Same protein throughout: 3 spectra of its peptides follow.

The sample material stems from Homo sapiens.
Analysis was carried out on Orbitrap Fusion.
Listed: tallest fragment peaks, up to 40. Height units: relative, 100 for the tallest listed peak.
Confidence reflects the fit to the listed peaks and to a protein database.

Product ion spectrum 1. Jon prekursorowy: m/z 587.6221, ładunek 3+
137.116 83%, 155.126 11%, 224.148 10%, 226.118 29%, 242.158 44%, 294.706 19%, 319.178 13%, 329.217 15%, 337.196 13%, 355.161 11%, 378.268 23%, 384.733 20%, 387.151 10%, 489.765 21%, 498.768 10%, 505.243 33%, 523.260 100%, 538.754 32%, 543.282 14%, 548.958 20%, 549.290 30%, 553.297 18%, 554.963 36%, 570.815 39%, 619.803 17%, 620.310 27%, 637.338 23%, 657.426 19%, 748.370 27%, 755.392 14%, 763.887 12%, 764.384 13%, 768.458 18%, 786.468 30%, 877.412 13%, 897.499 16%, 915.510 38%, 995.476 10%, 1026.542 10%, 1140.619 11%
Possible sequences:
- K[Label:13C(6)15N(2)]AEGEPQEES[Phospho]PLK[Label:13C(6)15N(2)]SK[Label:13C(6)15N(2)] (high, 99%)
Peak annotations:
137.116 83% y1-H2O, 155.126 11% y1, 224.148 10% y2-H2O, 226.118 29% int. PQ, 242.158 44% y2, 294.706 19% y5^2, 319.178 13% unassigned, 329.217 15% y6-H3PO4^2, 337.196 13% b3, 355.161 11% int. EPQ, 378.268 23% y3, 384.733 20% unassigned, 387.151 10% int. QEE, 489.765 21% unassigned, 498.768 10% unassigned, 505.243 33% unassigned, 523.260 100% b5, 538.754 32% unassigned, 543.282 14% unassigned, 548.958 20% unassigned, 549.290 30% unassigned, 553.297 18% unassigned, 554.963 36% parent-H3PO4^3, 570.815 39% y10-H3PO4^2, 619.803 17% y10^2, 620.310 27% b6, 637.338 23% unassigned, 657.426 19% y6-H3PO4, 748.370 27% b7, 755.392 14% unassigned, 763.887 12% y14-H3PO4^2, 764.384 13% y14-H3PO4^2 iso1, 768.458 18% unassigned, 786.468 30% y7-H3PO4, 877.412 13% b8, 897.499 16% unassigned, 915.510 38% y8-H3PO4, 995.476 10% y8-H2O, 1026.542 10% unassigned, 1140.619 11% y10-H3PO4

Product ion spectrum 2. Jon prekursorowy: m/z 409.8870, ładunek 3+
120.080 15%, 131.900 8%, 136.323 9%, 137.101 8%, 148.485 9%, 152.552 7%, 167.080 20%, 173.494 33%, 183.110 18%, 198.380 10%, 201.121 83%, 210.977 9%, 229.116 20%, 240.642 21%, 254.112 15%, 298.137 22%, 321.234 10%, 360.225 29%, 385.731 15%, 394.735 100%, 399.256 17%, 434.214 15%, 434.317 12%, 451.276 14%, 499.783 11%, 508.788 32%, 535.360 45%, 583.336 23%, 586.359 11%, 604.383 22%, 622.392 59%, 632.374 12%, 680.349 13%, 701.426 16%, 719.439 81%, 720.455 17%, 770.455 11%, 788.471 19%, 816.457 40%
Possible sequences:
- IDIS[Phospho]PSTLR[Label:13C(6)15N(4)]K[Label:13C(6)15N(2)] (high, 99%)
Peak annotations:
120.080 15% unassigned, 131.900 8% unassigned, 136.323 9% unassigned, 137.101 8% unassigned, 148.485 9% unassigned, 152.552 7% unassigned, 167.080 20% unassigned, 173.494 33% unassigned, 183.110 18% unassigned, 198.380 10% unassigned, 201.121 83% a2, 210.977 9% unassigned, 229.116 20% b2, 240.642 21% unassigned, 254.112 15% unassigned, 298.137 22% unassigned, 321.234 10% y2, 360.225 29% y6^2, 385.731 15% unassigned, 394.735 100% y7-H3PO4^2, 399.256 17% unassigned, 434.214 15% unassigned, 434.317 12% y3, 451.276 14% y8-H3PO4^2, 499.783 11% unassigned, 508.788 32% y9-H3PO4^2, 535.360 45% y4, 583.336 23% unassigned, 586.359 11% unassigned, 604.383 22% y5-H2O, 622.392 59% y5, 632.374 12% unassigned, 680.349 13% unassigned, 701.426 16% y6-H2O, 719.439 81% y6, 720.455 17% y6 iso1, 770.455 11% unassigned, 788.471 19% y7-H3PO4, 816.457 40% unassigned

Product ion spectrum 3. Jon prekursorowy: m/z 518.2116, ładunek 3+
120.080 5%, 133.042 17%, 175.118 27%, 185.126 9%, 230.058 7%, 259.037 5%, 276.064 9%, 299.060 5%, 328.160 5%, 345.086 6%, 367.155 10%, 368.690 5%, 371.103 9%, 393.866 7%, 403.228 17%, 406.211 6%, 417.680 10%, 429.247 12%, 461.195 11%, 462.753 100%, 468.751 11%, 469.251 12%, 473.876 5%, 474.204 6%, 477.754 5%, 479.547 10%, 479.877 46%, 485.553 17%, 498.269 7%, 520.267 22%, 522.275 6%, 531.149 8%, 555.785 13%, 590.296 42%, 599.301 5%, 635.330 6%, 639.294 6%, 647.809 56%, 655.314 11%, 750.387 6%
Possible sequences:
- C[Carbamidomethyl]DS[Phospho]ADLRHDIDR (high, 99%)
Peak annotations:
120.080 5% unassigned, 133.042 17% a1, 175.118 27% y1, 185.126 9% unassigned, 230.058 7% unassigned, 259.037 5% unassigned, 276.064 9% b2, 299.060 5% unassigned, 328.160 5% y5^2, 345.086 6% b3-H3PO4, 367.155 10% unassigned, 368.690 5% unassigned, 371.103 9% unassigned, 393.866 7% unassigned, 403.228 17% y3, 406.211 6% y6^2, 417.680 10% unassigned, 429.247 12% unassigned, 461.195 11% unassigned, 462.753 100% y7^2, 468.751 11% unassigned, 469.251 12% unassigned, 473.876 5% unassigned, 474.204 6% unassigned, 477.754 5% unassigned, 479.547 10% unassigned, 479.877 46% unassigned, 485.553 17% parent-H3PO4^3, 498.269 7% unassigned, 520.267 22% y8^2, 522.275 6% int. DLRH, 531.149 8% b5-H3PO4, 555.785 13% y9^2, 590.296 42% y10-H3PO4^2, 599.301 5% unassigned, 635.330 6% unassigned, 639.294 6% unassigned, 647.809 56% y11-H3PO4^2, 655.314 11% y5, 750.387 6% unassigned

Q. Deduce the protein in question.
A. Bcl-2-associated transcription factor 1 (BCLAF1, Q9NYF8).

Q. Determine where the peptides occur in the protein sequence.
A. KAEGEPQEESPLKSK (168-182), IDISPSTLRK (655-664), CDSADLRHDIDR (688-699).

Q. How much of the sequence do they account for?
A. The coverage comes to 37 of 920 residues, or 4%.